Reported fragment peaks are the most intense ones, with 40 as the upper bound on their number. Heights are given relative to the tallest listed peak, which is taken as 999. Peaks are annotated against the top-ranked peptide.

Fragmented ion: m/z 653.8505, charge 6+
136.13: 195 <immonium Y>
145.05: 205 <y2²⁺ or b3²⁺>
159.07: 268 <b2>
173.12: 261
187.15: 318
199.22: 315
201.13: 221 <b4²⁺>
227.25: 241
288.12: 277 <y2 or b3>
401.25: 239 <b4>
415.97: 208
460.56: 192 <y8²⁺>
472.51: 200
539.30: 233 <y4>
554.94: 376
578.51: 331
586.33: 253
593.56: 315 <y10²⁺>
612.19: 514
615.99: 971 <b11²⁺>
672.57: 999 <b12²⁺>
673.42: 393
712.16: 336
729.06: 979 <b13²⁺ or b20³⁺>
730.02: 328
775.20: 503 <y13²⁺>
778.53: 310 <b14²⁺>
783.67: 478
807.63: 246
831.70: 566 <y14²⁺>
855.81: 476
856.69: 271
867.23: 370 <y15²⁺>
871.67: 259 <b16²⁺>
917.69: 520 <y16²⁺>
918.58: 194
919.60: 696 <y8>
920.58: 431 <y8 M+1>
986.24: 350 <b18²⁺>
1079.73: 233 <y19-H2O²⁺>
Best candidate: TGELPHLRNPDILVGENDLTALSYLHEPAVLHNLR via the M+1 peak [0.80]
Precursor neutral mass: 3917.059 Da (M+1 peak)

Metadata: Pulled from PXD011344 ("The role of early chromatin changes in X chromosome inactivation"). The biological material was derived from Mus musculus. Recorded for this sample: strain: TX1072 female embryonic stem cell line or derived clone; material: embryonic stem cell nuclear extract; extract: anti-FLAG immunoprecipitation, on-bead digest. Proteolysis was carried out with trypsin. Note that the data were acquired on Orbitrap Fusion with HCD fragmentation. MS2 resolution: low (0.5 m/z tolerance).